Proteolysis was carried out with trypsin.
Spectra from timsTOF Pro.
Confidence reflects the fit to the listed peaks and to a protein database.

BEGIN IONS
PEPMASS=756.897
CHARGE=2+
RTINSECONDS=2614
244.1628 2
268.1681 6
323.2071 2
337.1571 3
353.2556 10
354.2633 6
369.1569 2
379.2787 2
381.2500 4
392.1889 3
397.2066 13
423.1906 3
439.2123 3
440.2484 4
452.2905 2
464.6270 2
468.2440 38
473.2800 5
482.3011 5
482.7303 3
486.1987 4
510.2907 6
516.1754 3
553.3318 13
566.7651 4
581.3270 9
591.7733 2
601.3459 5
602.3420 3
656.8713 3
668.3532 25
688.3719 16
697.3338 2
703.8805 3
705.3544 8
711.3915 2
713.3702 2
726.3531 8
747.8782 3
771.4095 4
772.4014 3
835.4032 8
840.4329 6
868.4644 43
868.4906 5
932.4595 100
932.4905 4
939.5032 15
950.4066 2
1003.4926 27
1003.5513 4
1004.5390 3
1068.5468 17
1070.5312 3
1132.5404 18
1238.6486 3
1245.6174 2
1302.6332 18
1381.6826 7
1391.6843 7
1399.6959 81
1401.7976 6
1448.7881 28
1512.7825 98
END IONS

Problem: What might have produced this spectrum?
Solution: IPGLEAPM[Oxidation]SQAQVR 0.99

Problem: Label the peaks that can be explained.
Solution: 932.4595 is y8+, 1512.7825 is precursor+, 1399.6959 is y13+, 868.4644 is y8-CH4SO+, 468.2440 is internal-PGLEA, 1003.4926 is y9+, 1132.5404 is y10+, 1302.6332 is y12+, 1068.5468 is y10-CH4SO+, 688.3719 is y6+, 939.5032 is y9-CH4SO+, 397.2066 is internal-PGLE, 553.3318 is a6+, 353.2556 is a4+, 581.3270 is b6+, 835.4032 is y7+, 1381.6826 is y13-H2O+, 510.2907 is b5+, 268.1681 is b3+, 601.3459 is y5+, 473.2800 is y4+, 771.4095 is y7-CH4SO+, 381.2500 is b4+, 566.7651 is y10++, 1238.6486 is y12-CH4SO+, 747.8782 is precursor-H2O++, 1245.6174 is y11+

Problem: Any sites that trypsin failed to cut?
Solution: Zero missed sites.

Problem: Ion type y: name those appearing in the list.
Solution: y4, y5, y6, y7, y8, y9, y10, y11, y12 and y13.

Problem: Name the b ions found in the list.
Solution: b3, b4, b5 and b6.

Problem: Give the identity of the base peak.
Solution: Ion: y8+. m/z: 932.4595. Corresponds to the last 8 residues (PMSQAQVR), charge 1+.